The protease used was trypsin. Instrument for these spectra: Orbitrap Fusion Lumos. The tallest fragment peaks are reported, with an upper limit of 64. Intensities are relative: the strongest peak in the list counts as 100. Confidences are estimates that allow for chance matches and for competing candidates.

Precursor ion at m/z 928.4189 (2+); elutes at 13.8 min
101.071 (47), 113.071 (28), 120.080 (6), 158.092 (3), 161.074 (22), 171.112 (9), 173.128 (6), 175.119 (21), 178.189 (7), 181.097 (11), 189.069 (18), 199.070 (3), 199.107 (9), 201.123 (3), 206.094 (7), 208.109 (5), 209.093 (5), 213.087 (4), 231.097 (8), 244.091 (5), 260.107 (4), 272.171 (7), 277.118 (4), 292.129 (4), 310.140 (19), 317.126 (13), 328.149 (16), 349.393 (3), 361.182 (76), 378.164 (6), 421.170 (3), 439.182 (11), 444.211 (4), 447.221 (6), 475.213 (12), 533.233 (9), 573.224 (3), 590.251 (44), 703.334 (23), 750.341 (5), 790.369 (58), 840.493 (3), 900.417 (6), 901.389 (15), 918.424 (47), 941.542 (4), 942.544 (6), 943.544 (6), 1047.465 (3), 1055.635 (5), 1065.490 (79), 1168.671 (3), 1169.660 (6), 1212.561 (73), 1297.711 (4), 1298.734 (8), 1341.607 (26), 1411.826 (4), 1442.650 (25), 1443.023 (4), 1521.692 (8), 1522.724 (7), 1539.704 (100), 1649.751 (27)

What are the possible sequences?
GMQPTEFFQSLGGDGER (very high)

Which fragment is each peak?
175.119: y1 +R | 361.182: y3 +GE | 533.233: y5 +GD | 590.251: y6 +G | 703.334: y7 +L | 790.369: y8 +S | 918.424: y9 +Q | 1065.490: y10 +F | 1212.561: y11 +F | 1341.607: y12 +E | 1442.650: y13 +T | 1539.704: y14 +P | 189.069: b2 +GM | 317.126: b3 +Q | 158.092: y1-NH3 | 573.224: y6-NH3 | 900.417: y9-H2O | 901.389: y9-NH3 | 1521.692: y14-H2O | 1649.751: y15-H2O | 161.074: a2 | 171.112: internal LG | 173.128: internal SL-CO | 181.097: internal PT-H2O | 199.107: internal PT | 201.123: internal SL | 213.087: internal TE-H2O | 231.097: internal TE | 260.107: internal MQ | 277.118: internal EF | 310.140: internal PTE-H2O | 328.149: internal PTE | 378.164: internal TEF | 750.341: internal PTEFFQ | 101.071: immonium Q | 120.080: immonium F

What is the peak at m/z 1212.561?
For m/z 1212.561, the assignment is y11: the last 11 residues (FFQSLGGDGER), charge 1+.

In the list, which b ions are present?
b2 and b3.

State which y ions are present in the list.
y1, y3, y5, y6, y7, y8, y9, y10, y11, y12, y13 and y14.